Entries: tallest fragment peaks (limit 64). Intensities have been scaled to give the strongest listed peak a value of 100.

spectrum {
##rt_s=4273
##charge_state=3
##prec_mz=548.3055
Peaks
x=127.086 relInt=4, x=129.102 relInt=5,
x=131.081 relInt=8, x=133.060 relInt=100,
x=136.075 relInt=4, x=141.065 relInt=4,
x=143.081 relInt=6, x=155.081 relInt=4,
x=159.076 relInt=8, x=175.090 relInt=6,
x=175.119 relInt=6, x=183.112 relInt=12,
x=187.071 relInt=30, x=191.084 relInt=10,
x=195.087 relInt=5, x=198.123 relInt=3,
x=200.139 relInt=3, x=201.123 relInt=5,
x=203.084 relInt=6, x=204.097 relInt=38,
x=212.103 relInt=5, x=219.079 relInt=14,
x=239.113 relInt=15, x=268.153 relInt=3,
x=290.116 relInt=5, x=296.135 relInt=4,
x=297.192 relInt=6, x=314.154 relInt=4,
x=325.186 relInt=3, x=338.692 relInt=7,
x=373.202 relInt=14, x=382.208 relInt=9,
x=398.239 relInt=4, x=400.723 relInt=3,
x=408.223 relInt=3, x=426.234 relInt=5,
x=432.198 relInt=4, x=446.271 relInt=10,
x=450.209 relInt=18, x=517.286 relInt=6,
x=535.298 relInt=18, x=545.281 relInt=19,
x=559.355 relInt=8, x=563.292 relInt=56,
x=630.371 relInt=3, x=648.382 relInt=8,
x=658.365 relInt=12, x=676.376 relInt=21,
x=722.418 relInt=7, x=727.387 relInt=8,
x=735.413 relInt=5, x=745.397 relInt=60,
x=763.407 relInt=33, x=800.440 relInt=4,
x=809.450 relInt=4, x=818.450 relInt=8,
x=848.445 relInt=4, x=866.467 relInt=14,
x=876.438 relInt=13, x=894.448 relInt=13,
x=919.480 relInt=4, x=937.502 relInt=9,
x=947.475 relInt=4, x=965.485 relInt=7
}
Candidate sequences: unidentified

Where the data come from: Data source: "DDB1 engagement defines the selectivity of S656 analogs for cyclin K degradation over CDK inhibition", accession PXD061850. Species of origin: Homo sapiens. OCI-AML5 cells treated with DMSO or 8 µM S656 for 5 h, lysed in Triton X-100 buffer, trypsin digested; Q Exactive HF with FAIMS stepping six compensation voltages, m/z 540-661 window; PEAKS X Pro and DEP analysis. Conditions of this sample: strain: OCI-AML5; material: cells. Peptides were generated by digestion with trypsin. Fragment spectra were generated by HCD and measured on Q Exactive HF.